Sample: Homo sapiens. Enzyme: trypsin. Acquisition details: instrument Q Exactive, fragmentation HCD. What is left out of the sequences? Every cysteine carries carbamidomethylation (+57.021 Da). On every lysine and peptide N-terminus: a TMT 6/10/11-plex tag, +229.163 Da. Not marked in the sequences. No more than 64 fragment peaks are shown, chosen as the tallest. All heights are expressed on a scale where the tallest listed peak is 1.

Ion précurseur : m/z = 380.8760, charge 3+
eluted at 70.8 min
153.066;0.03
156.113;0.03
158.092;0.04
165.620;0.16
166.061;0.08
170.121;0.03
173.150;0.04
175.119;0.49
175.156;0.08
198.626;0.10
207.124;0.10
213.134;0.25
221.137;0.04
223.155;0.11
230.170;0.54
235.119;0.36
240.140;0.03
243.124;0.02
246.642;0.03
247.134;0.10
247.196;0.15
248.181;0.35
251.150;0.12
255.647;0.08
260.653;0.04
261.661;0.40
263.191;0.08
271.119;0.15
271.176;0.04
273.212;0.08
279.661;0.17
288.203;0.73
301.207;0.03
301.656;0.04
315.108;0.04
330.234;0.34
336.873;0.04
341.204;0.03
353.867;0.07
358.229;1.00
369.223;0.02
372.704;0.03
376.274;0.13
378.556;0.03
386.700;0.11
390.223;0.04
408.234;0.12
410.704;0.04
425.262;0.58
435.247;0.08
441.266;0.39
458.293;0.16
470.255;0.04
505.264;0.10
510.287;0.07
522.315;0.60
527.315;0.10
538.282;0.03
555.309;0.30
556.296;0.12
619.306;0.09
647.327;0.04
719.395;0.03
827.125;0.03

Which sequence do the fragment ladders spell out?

The precursor is at m/z 380.8760, its charge is 3+, and its neutral mass is 1139.606 Da.

In the y series, reading runs from the C-terminus and begins at water plus a proton (19.018):
y1 175.119: +156.101 = R
y2 288.203: +113.084 = L/I
y3 425.262: +137.059 = H
y4 522.315: +97.053 = P
Intact peptide (MH+) less the final y ion: 618.30 = an unresolved gap

b series (read from the N-terminus; start 1.007, a proton):
b1 358.229: +357.222 = Q with the terminal +229.16
b2 505.264: +147.035 = M(+15.99)
b3 619.306: +114.042 = N

Matched to QM[Oxidation]NPHIR, 1139.607 Da calc. These steps cannot tell L from I.

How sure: high
Ion assignments:
y1-NH3+	158.092
y1+	175.119
internal PH-CO	207.124
y3++	213.134
internal HI-CO	223.155
cleaved tag	230.170
internal PH	235.119
internal HI	251.150
y4++	261.661
y2-NH3+	271.176
y2+	288.203
a1+	330.234
b1+	358.229
y3-NH3+	408.234
y3+	425.262
b2-CH4SO+	441.266
b2+	505.264
y4+	522.315
b3-CH4SO+	555.309
b3+	619.306
y6-CH4SO+	719.395